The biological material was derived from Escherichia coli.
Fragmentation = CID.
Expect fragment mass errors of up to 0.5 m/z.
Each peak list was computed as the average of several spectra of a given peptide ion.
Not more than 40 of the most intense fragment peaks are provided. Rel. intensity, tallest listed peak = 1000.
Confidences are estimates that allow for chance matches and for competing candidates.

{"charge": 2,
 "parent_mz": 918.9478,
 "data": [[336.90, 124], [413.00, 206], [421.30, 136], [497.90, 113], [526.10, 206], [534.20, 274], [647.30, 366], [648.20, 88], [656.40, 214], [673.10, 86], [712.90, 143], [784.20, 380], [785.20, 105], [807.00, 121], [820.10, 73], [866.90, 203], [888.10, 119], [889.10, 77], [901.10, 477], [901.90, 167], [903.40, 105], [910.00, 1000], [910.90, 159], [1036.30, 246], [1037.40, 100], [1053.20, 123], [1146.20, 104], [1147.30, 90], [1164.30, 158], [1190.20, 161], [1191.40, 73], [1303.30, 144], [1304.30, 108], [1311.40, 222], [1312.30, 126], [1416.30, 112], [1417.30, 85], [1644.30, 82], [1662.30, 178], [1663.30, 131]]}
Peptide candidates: {"Q[Gln->pyro-Glu]IGMIFQDHHLLMDR": "99%"}
Modifications: cyclisation to pyroglutamate on Q1
Elemental formula: C81H125N23O22S2
Theoretical neutral mass: 1835.8811 Da
Species: Escherichia coli
Residues whose order the peaks leave open: Q1-I2, G3-M4, D8-H9, M13-R15
Assigned peaks: y4 at 534.20, y5 at 647.30, y6 at 784.20, y8 at 1036.30, y9 at 1164.30, y10 at 1311.40, y10++ at 656.40, y11++ at 712.90, y13++ at 807.00, b4 at 413.00, b5 at 526.10, b6 at 673.10, b9 at 1053.20, b10 at 1190.20, b11 at 1303.30, b12 at 1416.30, y7-H2O at 903.40, prec-H2O++ at 910.00, y5 M+1 at 648.20, y6 M+1 at 785.20, y8 M+1 at 1037.40, b11 M+1 at 1304.30, y10 M+1 at 1312.30, b12 M+1 at 1417.30